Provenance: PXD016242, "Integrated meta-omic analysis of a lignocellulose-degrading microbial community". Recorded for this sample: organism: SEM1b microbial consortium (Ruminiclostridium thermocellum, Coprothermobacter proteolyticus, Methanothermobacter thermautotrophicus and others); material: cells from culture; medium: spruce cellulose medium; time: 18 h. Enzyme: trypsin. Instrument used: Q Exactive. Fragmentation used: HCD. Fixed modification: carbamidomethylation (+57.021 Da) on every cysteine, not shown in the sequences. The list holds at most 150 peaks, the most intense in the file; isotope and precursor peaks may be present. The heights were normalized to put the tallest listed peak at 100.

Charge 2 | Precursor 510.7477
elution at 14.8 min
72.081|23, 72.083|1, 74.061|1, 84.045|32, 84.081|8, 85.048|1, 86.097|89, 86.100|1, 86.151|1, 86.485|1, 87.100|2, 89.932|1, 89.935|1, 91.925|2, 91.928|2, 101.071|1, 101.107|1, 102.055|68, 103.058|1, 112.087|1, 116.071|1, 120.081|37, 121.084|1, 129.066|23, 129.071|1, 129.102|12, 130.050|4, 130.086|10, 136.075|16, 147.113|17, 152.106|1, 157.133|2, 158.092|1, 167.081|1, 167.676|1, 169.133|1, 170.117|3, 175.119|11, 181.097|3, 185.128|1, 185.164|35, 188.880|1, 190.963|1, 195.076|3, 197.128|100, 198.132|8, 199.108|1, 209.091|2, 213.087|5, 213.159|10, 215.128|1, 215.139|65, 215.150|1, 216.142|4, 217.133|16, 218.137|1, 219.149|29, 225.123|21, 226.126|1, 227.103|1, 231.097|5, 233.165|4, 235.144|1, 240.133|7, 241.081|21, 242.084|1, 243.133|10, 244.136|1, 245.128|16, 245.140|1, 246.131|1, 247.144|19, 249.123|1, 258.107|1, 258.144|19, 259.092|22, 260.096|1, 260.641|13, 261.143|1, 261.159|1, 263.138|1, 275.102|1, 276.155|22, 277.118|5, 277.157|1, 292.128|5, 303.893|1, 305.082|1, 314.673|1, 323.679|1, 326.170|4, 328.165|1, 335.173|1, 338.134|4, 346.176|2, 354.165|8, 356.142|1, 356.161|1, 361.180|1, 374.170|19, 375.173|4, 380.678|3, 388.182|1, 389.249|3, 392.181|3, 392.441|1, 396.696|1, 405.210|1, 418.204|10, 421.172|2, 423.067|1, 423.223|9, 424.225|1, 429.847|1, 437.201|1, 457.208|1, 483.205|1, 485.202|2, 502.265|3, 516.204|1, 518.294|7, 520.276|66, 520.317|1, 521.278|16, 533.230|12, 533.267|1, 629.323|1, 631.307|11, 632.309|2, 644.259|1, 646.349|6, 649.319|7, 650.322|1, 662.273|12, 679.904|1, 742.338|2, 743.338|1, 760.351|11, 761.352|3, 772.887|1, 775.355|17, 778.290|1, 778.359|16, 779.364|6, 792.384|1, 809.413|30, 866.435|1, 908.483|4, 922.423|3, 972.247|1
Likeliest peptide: EIEEPFEK (prob. 0.99)
PTMs: none
Monoisotopic mass: 1019.4811 Da
Explained intensity: 60%
Bond coverage: 6 of 7
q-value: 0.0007
Measured neutral mass: 1019.481 Da
Marked peaks: 84.045 (Imm-E-H2O), 84.081 (Imm-K-NH3), 85.048 (Imm-E-H2O 13C), 86.097 (Imm-L/I), 101.107 (Imm-K), 102.055 (a1), 103.058 (a1 13C), 120.081 (Imm-F), 121.084 (Imm-F 13C), 129.102 (y1-H2O), 130.086 (y1-NH3), 147.113 (y1), 199.108 (EP-CO internal), 209.091 (EP-H2O internal), 215.139 (a2), 216.142 (a2 13C), 217.133 (PF-CO internal), 218.137 (PF-CO internal 13C), 225.123 (b2-H2O), 226.126 (b2-H2O 13C), 227.103 (EP internal), 231.097 (EE-CO internal), 241.081 (EE-H2O internal), 242.084 (EE-H2O internal 13C), 243.133 (b2), 244.136 (b2 13C), 245.128 (PF internal), 246.131 (PF internal 13C), 249.123 (FE-CO internal), 258.144 (y2-H2O), 259.092 (EE internal), 260.096 (EE internal 13C), 260.641 (y4 2+), 261.143 (y4 2+ 13C), 276.155 (y2), 277.118 (FE internal), 277.157 (y2 13C), 338.134 (EEP-H2O internal), 354.165 (b3-H2O), 356.142 (EEP internal), 356.161 (EPF-H2O internal), 374.170 (EPF internal), 375.173 (EPF internal 13C), 380.678 (y6-H2O 2+), 405.210 (y3-H2O), 423.223 (y3), 424.225 (y3 13C), 483.205 (b4-H2O), 502.265 (y4-H2O), 520.276 (y4), 521.278 (y4 13C), 631.307 (y5-H2O), 632.309 (y5-H2O 13C), 649.319 (y5), 650.322 (y5 13C), 760.351 (y6-H2O), 761.352 (y6-H2O 13C), 778.359 (y6), 779.364 (y6 13C)
Likely interfering peptide: IVYQELTR (2+, m/z 511.29): 175.119 (y1), 213.159 (b2), 389.249 (y3), 518.294 (y4), 646.349 (y5), 809.413 (y6), 908.483 (y7)